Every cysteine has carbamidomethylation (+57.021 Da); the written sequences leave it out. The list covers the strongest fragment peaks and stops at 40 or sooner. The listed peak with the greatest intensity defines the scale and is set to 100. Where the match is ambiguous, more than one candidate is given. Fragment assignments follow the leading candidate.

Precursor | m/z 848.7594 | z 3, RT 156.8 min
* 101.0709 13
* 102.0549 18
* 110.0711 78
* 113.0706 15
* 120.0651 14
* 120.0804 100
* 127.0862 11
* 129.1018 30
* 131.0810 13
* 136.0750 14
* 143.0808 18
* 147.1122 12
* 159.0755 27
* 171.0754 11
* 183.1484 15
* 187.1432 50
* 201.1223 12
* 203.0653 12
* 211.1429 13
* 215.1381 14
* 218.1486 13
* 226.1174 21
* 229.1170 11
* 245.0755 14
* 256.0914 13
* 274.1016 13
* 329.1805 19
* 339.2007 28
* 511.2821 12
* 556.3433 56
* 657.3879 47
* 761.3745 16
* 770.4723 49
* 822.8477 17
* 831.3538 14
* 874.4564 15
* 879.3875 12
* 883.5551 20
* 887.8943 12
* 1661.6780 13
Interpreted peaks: 101.0709 [imm(Q)], 102.0549 [imm(E)], 110.0711 [imm(H)], 129.1018 [y1-H2O], 136.0750 [imm(Y)], 147.1122 [y1], 183.1484 [internal-PL-CO], 187.1432 [a2], 201.1223 [y2-NH3], 203.0653 [internal-SD], 211.1429 [internal-PL], 215.1381 [b2], 218.1486 [y2], 229.1170 [internal-ID], 245.0755 [internal-DE], 256.0914 [internal-EGS-H2O], 274.1016 [internal-EGS], 329.1805 [y3-NH3], 339.2007 [internal-PLQ], 556.3433 [y5], 657.3879 [y6], 770.4723 [y7], 831.3538 [b15 2+], 883.5551 [y8], 887.8943 [b16 2+]
Best hit: TIDGYHWEGSISDEALITPLQAK, probability 90%
Mass error: +0.8 ppm
Intensity explained: 65%
Bond coverage: 7 of 22
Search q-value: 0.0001
Protein match: Vitellogenin domain-containing protein (Bm14109, A0A4E9FEZ1)
Protein positions: 1963-1985
Taxon: Brugia malayi
Residues the ladder does not order: T1-I2, D3-A15, P19-Q21

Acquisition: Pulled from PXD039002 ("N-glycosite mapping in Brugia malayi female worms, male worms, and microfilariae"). Species sampled: Brugia malayi. Experimental condition: material: whole worms; time: adult male; treatment: PNGase F deglycosylation in 18O water; extract: total tryptic peptides (no enrichment). Enzyme: trypsin. Instrument used: Q Exactive.